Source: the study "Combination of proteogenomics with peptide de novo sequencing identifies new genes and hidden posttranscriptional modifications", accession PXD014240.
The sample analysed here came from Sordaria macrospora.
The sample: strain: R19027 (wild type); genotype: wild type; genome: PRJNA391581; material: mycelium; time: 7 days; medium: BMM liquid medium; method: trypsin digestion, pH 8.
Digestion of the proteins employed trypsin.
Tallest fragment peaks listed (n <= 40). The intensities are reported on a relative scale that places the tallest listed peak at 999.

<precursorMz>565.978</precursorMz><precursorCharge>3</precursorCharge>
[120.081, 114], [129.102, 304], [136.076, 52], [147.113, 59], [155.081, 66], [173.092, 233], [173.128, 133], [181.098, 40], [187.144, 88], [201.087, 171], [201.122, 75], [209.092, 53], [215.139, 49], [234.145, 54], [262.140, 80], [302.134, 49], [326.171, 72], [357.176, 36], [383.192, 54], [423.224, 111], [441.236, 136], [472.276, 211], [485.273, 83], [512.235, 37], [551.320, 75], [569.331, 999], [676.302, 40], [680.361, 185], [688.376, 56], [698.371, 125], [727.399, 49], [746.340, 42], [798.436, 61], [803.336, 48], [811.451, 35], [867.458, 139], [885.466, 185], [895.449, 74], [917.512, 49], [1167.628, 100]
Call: AETVKPTASIEPPLDK
Confidence: 0.99
Chemical formula: C75H126N18O26
Calculated mass: 1694.9091 Da
Intensity explained: 80%
From protein: Guanylate kinase-like domain-containing protein (SMACR_02140, A0A8S8ZYM6)
Observed mass: 1694.912 Da
Residues whose order the peaks leave open: A1-E2, V4-K5, P6-T7, P13-L14
Matched peaks:
569.33	y5
129.10	y1-H2O
173.09	a2
472.28	y4
680.36	y6-H2O
885.47	b9
201.09	b2
867.46	b9-H2O
441.24	y8-NH3++
173.13	int(TV-CO)
698.37	y6
423.22	int(PPLD)
1167.63	y11
262.14	y2
201.12	int(TV)
551.32	y5-H2O
326.17	int(PLD)
798.44	b8
147.11	y1
383.19	b4-H2O
302.13	b3
727.40	b7
357.18	int(PTAS)
811.45	y7